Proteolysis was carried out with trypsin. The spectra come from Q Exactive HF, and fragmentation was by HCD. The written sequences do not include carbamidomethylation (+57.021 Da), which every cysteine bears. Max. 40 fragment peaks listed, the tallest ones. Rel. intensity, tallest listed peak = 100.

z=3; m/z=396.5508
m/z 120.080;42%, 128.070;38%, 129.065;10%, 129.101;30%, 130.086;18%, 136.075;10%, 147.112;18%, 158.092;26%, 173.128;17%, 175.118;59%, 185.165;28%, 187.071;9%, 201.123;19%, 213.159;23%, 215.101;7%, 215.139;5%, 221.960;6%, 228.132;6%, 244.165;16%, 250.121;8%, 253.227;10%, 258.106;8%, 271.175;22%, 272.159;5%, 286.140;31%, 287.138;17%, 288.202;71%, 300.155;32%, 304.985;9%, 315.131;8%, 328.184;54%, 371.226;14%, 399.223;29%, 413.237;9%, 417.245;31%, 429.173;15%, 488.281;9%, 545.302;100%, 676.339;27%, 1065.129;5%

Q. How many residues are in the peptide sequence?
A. 11 residues in total.

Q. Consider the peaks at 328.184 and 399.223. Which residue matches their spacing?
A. The observed gap, 71.039, agrees with the residue mass of alanine (A), 71.037.

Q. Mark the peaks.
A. {"175.118": "y1", "288.202": "y2", "417.245": "y3", "488.281": "y4", "545.302": "y5", "676.339": "y6", "213.159": "b2", "328.184": "b3", "399.223": "b4", "158.092": "y1-NH3", "271.175": "y2-NH3", "185.165": "a2", "371.226": "a4", "129.065": "int GA", "187.071": "int DA", "215.101": "int VD", "258.106": "int GAE", "286.140": "int VDA", "300.155": "int DAL"}

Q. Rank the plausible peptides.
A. {"LVDALMGAEIR": 0.99}

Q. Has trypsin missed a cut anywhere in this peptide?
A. The peptide contains none.

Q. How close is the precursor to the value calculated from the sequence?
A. m/z (calc) = 396.5533; error = -6.2 ppm.

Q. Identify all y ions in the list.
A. y1, y2, y3, y4, y5 and y6.